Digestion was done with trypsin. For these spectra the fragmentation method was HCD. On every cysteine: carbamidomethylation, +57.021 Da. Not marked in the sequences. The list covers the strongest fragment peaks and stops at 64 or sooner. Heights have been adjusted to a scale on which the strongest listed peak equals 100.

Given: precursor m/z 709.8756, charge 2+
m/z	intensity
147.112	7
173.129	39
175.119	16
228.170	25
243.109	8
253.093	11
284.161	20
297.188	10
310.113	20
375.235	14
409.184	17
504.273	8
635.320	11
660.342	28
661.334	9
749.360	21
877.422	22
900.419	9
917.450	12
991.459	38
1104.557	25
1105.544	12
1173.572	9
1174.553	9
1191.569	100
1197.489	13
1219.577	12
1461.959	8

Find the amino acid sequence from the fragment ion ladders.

The precursor ion at m/z 709.8756 carries charge 2+, so its neutral mass is 1417.737 Da.

y ladder (C-terminus first), start = water + proton (19.018):
y1 175.119: +156.101 = R
y3 375.235: +200.116 = possibly L/I + S, or T + V (order not shown)
y4 504.273: +129.038 = E
y5 635.320: +131.047 = M
y6 749.360: +114.040 = N
y7 877.422: +128.062 = Q
y8 991.459: +114.037 = N
y9 1104.557: +113.098 = L/I
y10 1191.569: +87.012 = S
Remaining mass between the last y ion and MH+: 227.17 = possibly K + V (order not shown)

These singly charged ions give only part of the sequence: [227.17]SLNQNME[200.116]R. Read L as L or I.

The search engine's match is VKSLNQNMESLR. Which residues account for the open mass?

The gap of 227.17 is VK, calculated 227.163.
The gap of 200.116 is SL, calculated 200.116.
Total: 1417.735 Da calculated, 1417.737 Da from the precursor.

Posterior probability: 99%
What each peak is:
m/z 175.119: y1
m/z 228.170: b2
m/z 243.109: internal-NQ
m/z 297.188: b3-H2O
m/z 375.235: y3
m/z 504.273: y4
m/z 635.320: y5
m/z 660.342: y11²⁺
m/z 749.360: y6
m/z 877.422: y7
m/z 991.459: y8
m/z 1104.557: y9
m/z 1173.572: y10-H2O
m/z 1174.553: y10-NH3
m/z 1191.569: y10